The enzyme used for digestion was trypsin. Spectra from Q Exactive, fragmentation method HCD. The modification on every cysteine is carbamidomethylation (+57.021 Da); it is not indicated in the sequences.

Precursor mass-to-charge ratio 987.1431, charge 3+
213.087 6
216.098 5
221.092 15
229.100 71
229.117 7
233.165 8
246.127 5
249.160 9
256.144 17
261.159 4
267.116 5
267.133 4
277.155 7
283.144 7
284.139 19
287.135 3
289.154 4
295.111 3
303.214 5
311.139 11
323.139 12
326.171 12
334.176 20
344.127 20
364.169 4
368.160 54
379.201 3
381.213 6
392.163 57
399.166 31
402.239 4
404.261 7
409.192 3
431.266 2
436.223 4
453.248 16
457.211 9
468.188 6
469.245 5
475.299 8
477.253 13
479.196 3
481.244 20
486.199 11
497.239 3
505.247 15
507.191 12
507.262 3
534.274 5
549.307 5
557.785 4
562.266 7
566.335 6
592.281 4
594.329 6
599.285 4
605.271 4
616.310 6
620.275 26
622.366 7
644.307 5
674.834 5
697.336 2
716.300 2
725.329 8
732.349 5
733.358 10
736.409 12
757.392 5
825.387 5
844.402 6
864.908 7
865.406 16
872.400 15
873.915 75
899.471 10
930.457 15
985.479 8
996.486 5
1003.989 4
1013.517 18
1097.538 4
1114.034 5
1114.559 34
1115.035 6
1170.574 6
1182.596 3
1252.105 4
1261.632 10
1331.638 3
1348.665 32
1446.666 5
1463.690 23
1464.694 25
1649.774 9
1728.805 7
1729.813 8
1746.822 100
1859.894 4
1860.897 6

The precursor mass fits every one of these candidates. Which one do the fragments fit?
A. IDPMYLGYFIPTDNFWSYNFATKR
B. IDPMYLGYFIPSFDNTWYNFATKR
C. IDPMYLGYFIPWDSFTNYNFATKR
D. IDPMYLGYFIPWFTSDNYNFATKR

C. Tally of matched b and y ions: 21 for A, 21 for B, 30 for C and 25 for D.

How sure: near certain, 99%
Labelled peaks: 213.087 internal-DP, 216.098 internal-TN, 221.092 internal-GY, 229.100 internal-PM, 229.117 b2+, 233.165 internal-FI-CO, 249.160 internal-YL-CO, 256.144 internal-PW-CO, 261.159 internal-FI, 267.116 internal-MY-CO, 277.155 internal-YL, 283.144 internal-YF-CO, 284.139 internal-PW, 295.111 internal-MY, 303.214 y2+, 311.139 internal-YF, 326.171 b3+, 334.176 internal-YLG, 344.127 internal-DPM, 368.160 internal-GYF, 392.163 internal-PMY, 399.166 internal-PWD, 404.261 y3+, 457.211 b4+, 475.299 y4+, 481.244 internal-LGYF, 486.199 internal-PWDS, 497.239 internal-YLGY, 505.247 internal-PMYL, 507.191 internal-DPMY, 507.262 y8++, 557.785 y9++, 562.266 internal-PMYLG, 592.281 a5+, 620.275 b5+, 622.366 y5+, 674.834 y11++, 725.329 internal-PMYLGY, 732.349 y12++, 733.358 b6+, 736.409 y6+, 825.387 y13++, 864.908 y14-H2O++, 865.406 y14-NH3++, 873.915 y14++, 899.471 y7+, 930.457 y15++, 996.486 y8-NH3+, 1003.989 y16++, 1013.517 y8+, 1097.538 y9-NH3+, 1114.034 y18++, 1114.559 y9+, 1170.574 y19++, 1252.105 y20++, 1261.632 y10+, 1331.638 y11-NH3+, 1348.665 y11+, 1446.666 y12-NH3+, 1463.690 y12+, 1464.694 y12+ isotope, 1649.774 y13+, 1728.805 y14-H2O+, 1729.813 y14-H2O+ isotope, 1746.822 y14+, 1859.894 y15+, 1860.897 y15+ isotope